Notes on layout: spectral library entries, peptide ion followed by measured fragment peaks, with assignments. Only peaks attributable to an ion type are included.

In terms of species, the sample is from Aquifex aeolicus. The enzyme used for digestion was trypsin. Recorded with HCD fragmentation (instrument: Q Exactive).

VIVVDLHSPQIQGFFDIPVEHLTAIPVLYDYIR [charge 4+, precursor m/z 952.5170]
185.165 787 a2
213.159 807 b2
312.228 251 b3
576.315 148 int(PVEHL)
729.354 261 y5
842.444 202 y6
863.505 169 b8
950.024 440 y16++
1006.560 213 y17++
1038.564 999 y8
1088.604 391 b10
1089.604 489 b10 13C
1137.596 280 y19++
1211.646 278 b32+++
1222.675 232 y10
1323.741 314 y11
1328.701 232 b24++
1436.810 240 y12
1573.858 183 y13
Reliability: 0.99

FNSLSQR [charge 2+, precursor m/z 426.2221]
175.119 413 y1
216.098 91 int(SQ)
234.124 107 a2
245.092 192 b2-NH3
262.118 208 b2
331.142 98 b3-H2O
390.209 519 y3
503.296 229 y4
590.328 999 y5
686.354 106 y6-H2O
687.340 160 y6-NH3
704.368 365 y6
Reliability: 0.99

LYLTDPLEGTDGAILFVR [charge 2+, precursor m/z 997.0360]
175.119 79 y1
183.149 73 int(PL-CO)
197.128 59 int(LT-H2O)
211.144 71 int(PL)
213.086 23 int(DP)
215.139 54 int(LT)
249.159 411 a2
274.186 35 y2
277.154 586 b2
312.155 93 int(LTD-H2O)
326.172 22 int(DPL)
330.165 103 int(LTD)
340.186 43 int(PLE)
390.239 105 b3
421.254 94 y3
427.218 32 int(LTDP)
455.211 23 int(DPLE)
473.277 25 b4-H2O
491.283 36 b4
493.230 45 int(YLTD)
534.339 84 y4
588.309 46 b5-H2O
606.312 64 b5
647.425 49 y5
685.370 66 y13-H2O++
694.382 226 y13++
703.372 23 b6
718.465 25 y6
775.481 221 y7
793.409 25 y15-H2O++
890.513 71 y8
945.483 55 b8
988.524 40 parent-NH3++
991.558 84 y9
1048.575 484 y10
1159.600 33 y11-H2O
1177.622 251 y11
1290.708 80 y12
1369.748 34 y13-H2O
1387.756 999 y13
1502.773 229 y14
1603.834 216 y15
1716.922 62 y16
Reliability: 0.99

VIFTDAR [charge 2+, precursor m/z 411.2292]
158.093 27 y1-NH3
175.119 81 y1
185.165 696 a2
213.160 144 b2
217.082 25 int(TD)
221.129 20 int(FT-CO)
229.130 22 y2-NH3
233.165 25 int(IF-CO)
246.156 580 y2
249.124 11 int(FT)
261.159 12 int(IF)
305.154 10 y5++
344.156 28 y3-NH3
346.140 10 int(FTD-H2O)
361.183 48 y3
364.150 23 int(FTD)
462.230 159 y4
591.290 49 y5-H2O
592.277 41 y5-NH3
609.299 999 y5
722.383 125 y6
Reliability: 0.99

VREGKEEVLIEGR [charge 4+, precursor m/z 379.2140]
158.093 144 y1-NH3
172.090 92 y3-H2O++
175.119 484 y1
215.115 43 y2-NH3
232.140 519 y2
239.150 65 b2-NH3
294.179 71 y5++
341.188 103 b6-H2O++
343.171 160 y3-H2O
361.183 999 y3
405.708 82 b7-H2O++
414.714 187 b7++
442.242 87 b4
455.244 50 b8-H2O++
456.255 59 y4-H2O
464.247 292 b8++
474.267 543 y4
520.789 83 b9++
570.337 118 b5
699.382 78 b6
828.420 125 b7
Reliability: 0.99